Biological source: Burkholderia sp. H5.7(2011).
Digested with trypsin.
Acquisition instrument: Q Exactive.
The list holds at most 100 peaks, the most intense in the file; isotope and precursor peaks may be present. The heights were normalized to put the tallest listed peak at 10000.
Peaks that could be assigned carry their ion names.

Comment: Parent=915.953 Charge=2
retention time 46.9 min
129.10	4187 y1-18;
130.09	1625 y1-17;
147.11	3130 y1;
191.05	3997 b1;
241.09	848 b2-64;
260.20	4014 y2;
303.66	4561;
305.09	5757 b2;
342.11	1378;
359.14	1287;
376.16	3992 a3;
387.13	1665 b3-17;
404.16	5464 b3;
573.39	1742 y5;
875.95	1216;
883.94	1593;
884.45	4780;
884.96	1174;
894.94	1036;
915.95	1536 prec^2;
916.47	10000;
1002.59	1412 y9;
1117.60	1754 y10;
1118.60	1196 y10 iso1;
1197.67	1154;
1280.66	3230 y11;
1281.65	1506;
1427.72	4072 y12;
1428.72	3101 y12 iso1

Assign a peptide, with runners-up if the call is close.
[Carbamyl]-M[Oxidation]NVFYDKDADLSLIK
Probability correct: 0.90
Alternatives: n/a

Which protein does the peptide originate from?
Ketol-acid reductoisomerase (NADP(+)) (ilvC, A0A2S8ITY7, Burkholderia cepacia), residues 1 to 15; it is shared, with other genes numbering 2.

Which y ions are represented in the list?
y1, y2, y5, y9, y10, y11 and y12.

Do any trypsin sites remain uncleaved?
Yes; the enzyme missed 1, after K7.

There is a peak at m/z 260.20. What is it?
For m/z 260.20, the assignment is y2: the last 2 residues (IK), charge 1+.